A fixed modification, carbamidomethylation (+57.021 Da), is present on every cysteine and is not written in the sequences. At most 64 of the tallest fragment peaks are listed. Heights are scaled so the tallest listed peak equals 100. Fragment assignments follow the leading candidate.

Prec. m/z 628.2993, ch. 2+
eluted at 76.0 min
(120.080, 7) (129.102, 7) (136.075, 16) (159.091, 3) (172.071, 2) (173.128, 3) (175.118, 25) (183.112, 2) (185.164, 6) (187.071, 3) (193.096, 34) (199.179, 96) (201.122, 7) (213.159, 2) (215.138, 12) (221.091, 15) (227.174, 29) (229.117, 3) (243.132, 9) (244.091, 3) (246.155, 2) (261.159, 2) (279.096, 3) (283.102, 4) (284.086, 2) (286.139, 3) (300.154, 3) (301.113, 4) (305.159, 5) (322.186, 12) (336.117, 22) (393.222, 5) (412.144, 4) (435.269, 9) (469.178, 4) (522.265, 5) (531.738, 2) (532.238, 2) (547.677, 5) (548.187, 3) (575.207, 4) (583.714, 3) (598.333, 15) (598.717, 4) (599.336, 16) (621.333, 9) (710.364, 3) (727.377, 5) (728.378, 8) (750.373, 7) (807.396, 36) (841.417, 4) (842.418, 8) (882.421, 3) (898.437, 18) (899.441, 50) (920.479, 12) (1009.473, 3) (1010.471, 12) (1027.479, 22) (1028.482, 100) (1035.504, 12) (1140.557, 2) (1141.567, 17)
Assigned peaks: 175.118 y1, 246.155 y2, 393.222 y3, 522.265 y4, 621.333 y5, 750.373 y6, 807.396 y7, 920.479 y8, 1035.504 y9, 221.091 b2, 336.117 b3, 193.096 a2, 286.139 int DLG, 300.154 int LGE, 120.080 F immonium, 136.075 Y immonium
Call: GYDLGEVEFAR (99%)
Chemical formula: C56H82N14O19; Monoisotopic mass: 1254.5881 Da; Cleavages seen: 9 of 10; Protein match: Alpha-actinin-3 (Actn3, O88990); Taxon: Mus musculus; Measured neutral mass: 1254.584 Da; Order taken from the database: G1-Y2

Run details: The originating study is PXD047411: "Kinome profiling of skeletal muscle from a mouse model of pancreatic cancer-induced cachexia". Sample source (organism): Mus musculus. Sample conditions: strain: C57BL/6J; material: quadriceps muscle; extract: multiplexed kinase inhibitor bead enrichment. Digestion enzyme: trypsin. The instrument was Q Exactive HF, and the fragmentation method was HCD.